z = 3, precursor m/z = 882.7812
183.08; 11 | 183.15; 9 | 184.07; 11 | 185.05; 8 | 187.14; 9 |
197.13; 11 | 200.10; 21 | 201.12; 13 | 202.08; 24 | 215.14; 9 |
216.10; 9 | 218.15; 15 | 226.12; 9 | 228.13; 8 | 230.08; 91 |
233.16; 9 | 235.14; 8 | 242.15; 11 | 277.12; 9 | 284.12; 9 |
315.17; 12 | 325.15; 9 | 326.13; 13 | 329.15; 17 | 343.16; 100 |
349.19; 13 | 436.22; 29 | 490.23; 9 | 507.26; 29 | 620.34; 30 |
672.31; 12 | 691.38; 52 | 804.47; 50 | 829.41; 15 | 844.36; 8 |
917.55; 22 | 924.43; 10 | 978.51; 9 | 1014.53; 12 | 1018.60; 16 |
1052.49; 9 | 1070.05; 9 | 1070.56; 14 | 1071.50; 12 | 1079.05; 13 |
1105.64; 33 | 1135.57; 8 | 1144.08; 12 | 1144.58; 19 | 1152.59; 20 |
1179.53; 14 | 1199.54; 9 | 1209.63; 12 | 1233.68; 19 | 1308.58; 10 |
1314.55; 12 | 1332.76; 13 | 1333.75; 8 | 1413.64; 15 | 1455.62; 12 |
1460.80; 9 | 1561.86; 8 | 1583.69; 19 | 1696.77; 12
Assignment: NDLFENTNHTQVQSTLLALASMAK
Posterior probability: 0.99
Modified residues: none | Theoretical neutral mass: 2645.3119 Da | Mass error: +3.7 ppm | Taxon: Homo sapiens | Measured neutral mass: 2645.322 Da
Fragment annotation:
183.08; 11 [none] | 183.15; 9 [none] | 184.07; 11 [none] | 185.05; 8 [none] | 187.14; 9 [int TL-CO] |
197.13; 11 [int TL-H2O] | 200.10; 21 [none] | 201.12; 13 [y2-NH3] | 202.08; 24 [a2] | 215.14; 9 [int TL] |
216.10; 9 [int NT] | 218.15; 15 [y2] | 226.12; 9 [none] | 228.13; 8 [int QV] | 230.08; 91 [b2] |
233.16; 9 [none] | 235.14; 8 [none] | 242.15; 11 [none] | 277.12; 9 [int FE] | 284.12; 9 [none] |
315.17; 12 [a3] | 325.15; 9 [b3-H2O] | 326.13; 13 [b3-NH3] | 329.15; 17 [none] | 343.16; 100 [b3] |
349.19; 13 [y3] | 436.22; 29 [y4] | 490.23; 9 [b4] | 507.26; 29 [y5] | 620.34; 30 [y6] |
672.31; 12 [none] | 691.38; 52 [y7] | 804.47; 50 [y8] | 829.41; 15 [none] | 844.36; 8 [none] |
917.55; 22 [y9] | 924.43; 10 [none] | 978.51; 9 [none] | 1014.53; 12 [y19(2+)] | 1018.60; 16 [y10] |
1052.49; 9 [none] | 1070.05; 9 [y20-H2O(2+)] | 1070.56; 14 [y20-H2O(2+) 13C] | 1071.50; 12 [none] | 1079.05; 13 [y20(2+)] |
1105.64; 33 [y11] | 1135.57; 8 [none] | 1144.08; 12 [y21-NH3(2+)] | 1144.58; 19 [y21-NH3(2+) 13C] | 1152.59; 20 [y21(2+)] |
1179.53; 14 [none] | 1199.54; 9 [none] | 1209.63; 12 [none] | 1233.68; 19 [y12] | 1308.58; 10 [none] |
1314.55; 12 [none] | 1332.76; 13 [y13] | 1333.75; 8 [none] | 1413.64; 15 [b12] | 1455.62; 12 [none] |
1460.80; 9 [y14] | 1561.86; 8 [y15] | 1583.69; 19 [none] | 1696.77; 12 [none]

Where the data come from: The biological material was derived from Homo sapiens. Sample conditions: material: saphenous vein tissue; clinical group: varicose vein; extract: 4 M guanidine hydrochloride extract. The peptide ions were fragmented by HCD.